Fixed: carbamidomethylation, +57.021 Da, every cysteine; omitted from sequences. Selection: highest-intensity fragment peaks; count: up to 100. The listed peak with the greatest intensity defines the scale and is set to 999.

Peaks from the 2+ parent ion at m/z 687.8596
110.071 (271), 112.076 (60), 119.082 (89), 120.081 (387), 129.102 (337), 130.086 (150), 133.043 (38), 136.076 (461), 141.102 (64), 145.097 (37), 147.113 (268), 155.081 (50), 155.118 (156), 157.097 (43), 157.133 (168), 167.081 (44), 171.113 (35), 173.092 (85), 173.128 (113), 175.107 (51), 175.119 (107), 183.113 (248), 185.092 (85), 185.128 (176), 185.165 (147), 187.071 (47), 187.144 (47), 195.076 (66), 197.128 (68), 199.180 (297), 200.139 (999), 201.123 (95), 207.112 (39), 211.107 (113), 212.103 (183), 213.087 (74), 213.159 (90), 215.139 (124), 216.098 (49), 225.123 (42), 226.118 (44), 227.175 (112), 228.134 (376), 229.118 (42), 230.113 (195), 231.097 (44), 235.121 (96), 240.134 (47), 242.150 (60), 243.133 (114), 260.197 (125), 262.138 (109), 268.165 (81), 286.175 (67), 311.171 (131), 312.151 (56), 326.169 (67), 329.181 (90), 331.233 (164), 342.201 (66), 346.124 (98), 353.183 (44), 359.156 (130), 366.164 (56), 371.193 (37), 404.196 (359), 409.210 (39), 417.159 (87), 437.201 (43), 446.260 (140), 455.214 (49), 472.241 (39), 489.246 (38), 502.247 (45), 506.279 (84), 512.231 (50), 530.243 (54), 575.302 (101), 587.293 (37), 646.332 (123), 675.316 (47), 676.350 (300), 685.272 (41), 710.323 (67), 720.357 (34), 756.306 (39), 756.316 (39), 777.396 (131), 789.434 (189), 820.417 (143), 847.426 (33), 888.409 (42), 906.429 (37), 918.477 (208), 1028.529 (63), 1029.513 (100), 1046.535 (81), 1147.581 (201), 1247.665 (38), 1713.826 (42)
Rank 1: NLTQEITEDALK, probability 0.99
Molecular formula: C58H99N15O23 | Theoretical neutral mass: 1373.7038 Da | Precursor mass error: +0.6 ppm | Bonds covered: 10 of 11 | Observed mass: 1373.705 Da | Residues whose order the peaks leave open: N1-L2
Identified fragments: 147.113 = y(1), 260.197 = y(2), 331.233 = y(3), 446.260 = y(4), 575.302 = y(5), 676.350 = y(6), 789.434 = y(7), 918.477 = y(8), 1046.535 = y(9), 1147.581 = y(10), 228.134 = b(2), 329.181 = b(3), 129.102 = y(1)-H2O, 130.086 = y(1)-NH3, 1028.529 = y(9)-H2O, 1029.513 = y(9)-NH3, 211.107 = b(2)-NH3, 311.171 = b(3)-H2O, 312.151 = b(3)-NH3, 200.139 = a(2), 346.124 = TED internal, 353.183 = QEI-H2O internal, 359.156 = TQE internal, 371.193 = QEI internal, 417.159 = TEDA internal, 472.241 = LTQE internal

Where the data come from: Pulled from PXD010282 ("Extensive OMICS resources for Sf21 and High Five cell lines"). Species listed for the study: Spodoptera frugiperda and Trichoplusia ni. The sample: strain: Sf21; material: cells; extract: tryptic peptides, high pH reversed-phase prefractionated; method: MaxQuant Andromeda peak list, HCD FTMS. Peptides were generated by digestion with trypsin. Note that fragments of known charge are reported as if singly charged.